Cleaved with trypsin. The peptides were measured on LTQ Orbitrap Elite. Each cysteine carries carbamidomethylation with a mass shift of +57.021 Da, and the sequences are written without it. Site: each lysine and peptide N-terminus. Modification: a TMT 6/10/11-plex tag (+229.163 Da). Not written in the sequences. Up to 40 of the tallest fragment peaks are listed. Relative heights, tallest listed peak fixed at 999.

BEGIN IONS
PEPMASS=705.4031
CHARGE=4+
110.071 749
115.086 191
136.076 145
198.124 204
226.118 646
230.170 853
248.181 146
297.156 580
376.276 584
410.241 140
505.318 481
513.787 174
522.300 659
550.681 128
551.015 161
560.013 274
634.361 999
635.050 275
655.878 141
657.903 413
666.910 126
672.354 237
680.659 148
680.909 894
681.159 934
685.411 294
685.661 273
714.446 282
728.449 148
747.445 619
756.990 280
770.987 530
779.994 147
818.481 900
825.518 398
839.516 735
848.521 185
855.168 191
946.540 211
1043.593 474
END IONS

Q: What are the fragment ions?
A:
- 376.28: y1 +K
- 505.32: y2 +E
- 634.36: y3 +E
- 747.45: y4 +I
- 818.48: y5 +A
- 946.54: y6 +Q
- 1043.59: y7 +P
- 522.30: y7²⁺
- 513.79: y7-NH3²⁺
- 657.90: b6-H3PO4²⁺
- 714.45: b7-H3PO4²⁺
- 770.99: b8-H3PO4²⁺
- 839.52: b9-H3PO4²⁺
- 680.91: prec-H3PO4⁴⁺
- 198.12: internal-PQ-CO
- 226.12: internal-PQ
- 297.16: internal-PQA
- 410.24: internal-PQAI
- 110.07: imm H
- 230.17: intact tag
- 681.16: prec-H3PO4⁴⁺ iso1

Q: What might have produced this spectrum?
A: {"KEGS(+79.97)KDLIHPQAIEEK": 0.99}

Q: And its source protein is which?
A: Arginyl-tRNA--protein transferase 1 (Ate1, A0A8I6AL43), residues 164 to 179.

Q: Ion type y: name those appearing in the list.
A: y1, y2, y3, y4, y5, y6 and y7.